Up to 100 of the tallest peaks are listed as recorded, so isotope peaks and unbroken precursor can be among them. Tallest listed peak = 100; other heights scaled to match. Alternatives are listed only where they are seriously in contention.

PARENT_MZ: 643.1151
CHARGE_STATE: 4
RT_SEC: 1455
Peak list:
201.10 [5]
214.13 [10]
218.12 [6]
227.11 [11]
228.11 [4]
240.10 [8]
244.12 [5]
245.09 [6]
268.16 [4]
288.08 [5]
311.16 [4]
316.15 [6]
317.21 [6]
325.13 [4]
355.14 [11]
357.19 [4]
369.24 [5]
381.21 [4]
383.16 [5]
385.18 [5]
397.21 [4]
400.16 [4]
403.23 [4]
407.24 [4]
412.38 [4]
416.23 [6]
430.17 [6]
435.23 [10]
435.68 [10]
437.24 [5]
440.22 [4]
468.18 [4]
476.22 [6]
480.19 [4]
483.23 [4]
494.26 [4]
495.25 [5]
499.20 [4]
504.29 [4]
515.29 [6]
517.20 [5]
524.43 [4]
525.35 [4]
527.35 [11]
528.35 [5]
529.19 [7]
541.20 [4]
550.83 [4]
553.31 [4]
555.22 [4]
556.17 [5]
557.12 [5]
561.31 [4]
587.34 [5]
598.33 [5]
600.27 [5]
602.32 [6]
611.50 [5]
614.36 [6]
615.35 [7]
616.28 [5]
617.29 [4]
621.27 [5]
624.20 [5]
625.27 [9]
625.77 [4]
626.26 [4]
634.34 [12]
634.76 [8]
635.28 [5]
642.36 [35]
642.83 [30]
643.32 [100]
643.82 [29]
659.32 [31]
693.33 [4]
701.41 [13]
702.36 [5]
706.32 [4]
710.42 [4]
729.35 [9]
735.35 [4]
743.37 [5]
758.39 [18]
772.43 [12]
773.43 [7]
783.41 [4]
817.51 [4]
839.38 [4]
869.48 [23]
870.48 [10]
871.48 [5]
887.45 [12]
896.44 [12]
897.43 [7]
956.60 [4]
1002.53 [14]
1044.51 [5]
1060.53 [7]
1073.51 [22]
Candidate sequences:
1. PEQKPLHGVLKTPTSSPASSPLVAK (confidence 0.99)
Modifications: none | Chemical formula: C115H193N31O35 | Precursor mass error: +1.5 ppm | Matched intensity: 19% | Backbone bonds with an ion: 14 of 24 | Protein's organism: Homo sapiens | Measured neutral mass: 2568.431 Da | Cleavage: one end was not made by the enzyme | Order taken from the database: P1-E2, P5-L6, H7-G8, V9-T12, P13-S15, P21-L22, A24-K25
Interpreted peaks: {"869.48": "y9", "701.41": "y7", "772.43": "y8", "887.45": "b8", "527.35": "y5", "355.14": "b3", "227.11": "b2", "435.23": "y9 2+ or b8-H2O 2+", "773.43": "y8 13C", "614.36": "y6", "218.12": "y2", "317.21": "y3", "621.27": "y13 2+", "201.10": "y2-NH3", "528.35": "y5 13C", "702.36": "y7 13C", "483.23": "b4", "956.60": "y10", "693.33": "b6"}

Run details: Organism(s): Homo sapiens. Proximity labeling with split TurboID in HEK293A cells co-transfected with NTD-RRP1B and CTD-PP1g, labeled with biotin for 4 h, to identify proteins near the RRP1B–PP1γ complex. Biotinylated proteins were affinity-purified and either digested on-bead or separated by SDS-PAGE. Conditions of this sample: strain: HEK293A; material: cells; genotype: co-transfected NTD-RRP1B and CTD-PP1g split TurboID; treatment: biotin labeling; time: 4 h biotin labeling; extract: streptavidin affinity purification, on-bead digestion. Enzyme: trypsin. Setup: LTQ Orbitrap, HCD. The fragment scans are low resolution (about ±0.5 m/z).